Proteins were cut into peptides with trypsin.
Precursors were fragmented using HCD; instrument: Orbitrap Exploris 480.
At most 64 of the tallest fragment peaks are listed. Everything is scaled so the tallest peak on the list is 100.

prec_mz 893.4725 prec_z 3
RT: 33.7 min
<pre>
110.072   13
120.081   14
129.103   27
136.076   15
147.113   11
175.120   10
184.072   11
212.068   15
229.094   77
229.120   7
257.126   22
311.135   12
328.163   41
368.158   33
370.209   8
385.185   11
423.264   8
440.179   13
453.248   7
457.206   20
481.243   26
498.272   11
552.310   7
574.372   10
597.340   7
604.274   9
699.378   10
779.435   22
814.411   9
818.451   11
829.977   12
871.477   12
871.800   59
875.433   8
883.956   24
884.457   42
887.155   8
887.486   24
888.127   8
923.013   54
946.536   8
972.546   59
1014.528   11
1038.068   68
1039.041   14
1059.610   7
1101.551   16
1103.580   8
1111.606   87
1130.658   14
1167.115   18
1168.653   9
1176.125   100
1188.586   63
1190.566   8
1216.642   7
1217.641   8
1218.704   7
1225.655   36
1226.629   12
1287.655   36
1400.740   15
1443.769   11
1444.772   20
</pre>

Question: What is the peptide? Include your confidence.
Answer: NNVEFMVADEASLKALKEDLASRK (0.99)

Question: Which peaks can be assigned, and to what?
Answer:
- 147.113: y1
- 574.372: y5
- 818.451: y7
- 946.536: y8
- 1059.610: y9
- 1130.658: y10
- 829.977: y15++
- 887.486: y16++
- 923.013: y17++
- 972.546: y18++
- 1038.068: y19++
- 1111.606: y20++
- 1176.125: y21++
- 1225.655: y22++
- 229.094: b2
- 328.163: b3
- 457.206: b4
- 604.274: b5
- 1188.586: b22++
- 129.103: y1-H2O
- 1167.115: y21-H2O++
- 1216.642: y22-H2O++
- 212.068: b2-NH3
- 311.135: b3-NH3
- 440.179: b4-NH3
- 229.120: int(VE)
- 120.081: imm(F)

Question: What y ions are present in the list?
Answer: y1, y5, y7, y8, y9, y10, y15, y16, y17, y18, y19, y20, y21 and y22.

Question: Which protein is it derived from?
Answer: Sulfite reductase, dissimilatory-type subunit beta (dsvB, P45575, Nitratidesulfovibrio vulgaris), residues 99 to 122.

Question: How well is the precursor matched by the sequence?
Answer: The theoretical m/z is 893.4654, which gives an error of +7.9 ppm.

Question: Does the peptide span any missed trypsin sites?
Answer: Uncut after K14, K17 and R23; total 3.